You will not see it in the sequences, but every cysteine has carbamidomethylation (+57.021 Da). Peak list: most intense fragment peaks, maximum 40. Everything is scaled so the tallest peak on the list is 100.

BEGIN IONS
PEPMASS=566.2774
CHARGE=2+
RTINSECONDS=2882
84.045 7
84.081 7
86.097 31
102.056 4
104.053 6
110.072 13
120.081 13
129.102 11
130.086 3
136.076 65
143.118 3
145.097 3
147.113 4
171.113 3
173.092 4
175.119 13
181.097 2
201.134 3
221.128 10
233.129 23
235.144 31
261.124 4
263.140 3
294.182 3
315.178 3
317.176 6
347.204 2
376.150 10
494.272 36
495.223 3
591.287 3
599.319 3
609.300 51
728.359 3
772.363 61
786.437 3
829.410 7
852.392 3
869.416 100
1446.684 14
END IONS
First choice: VYPYDFTAR
Reliability: 99%
Precursor mass error: +0.5 ppm
Protein match: Tetratricopeptide repeat protein (FUT82_15070, A0A0B7GWD4)
Observed mass: 1130.540 Da
Interpreted peaks:
175.119,y1
347.204,y3
494.272,y4
609.300,y5
772.363,y6
869.416,y7
263.140,b2
591.287,y5-H2O
852.392,y7-NH3
235.144,a2
145.097,internal TA-CO
173.092,internal TA
233.129,internal YP-CO
261.124,internal YP
376.150,internal PYD
120.081,imm. F
136.076,imm. Y

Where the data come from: Sample conditions: organism: Treponema phagedenis; material: cell pellet. Peptides were produced with trypsin as the protease. What were the spectra measured on? Q Exactive.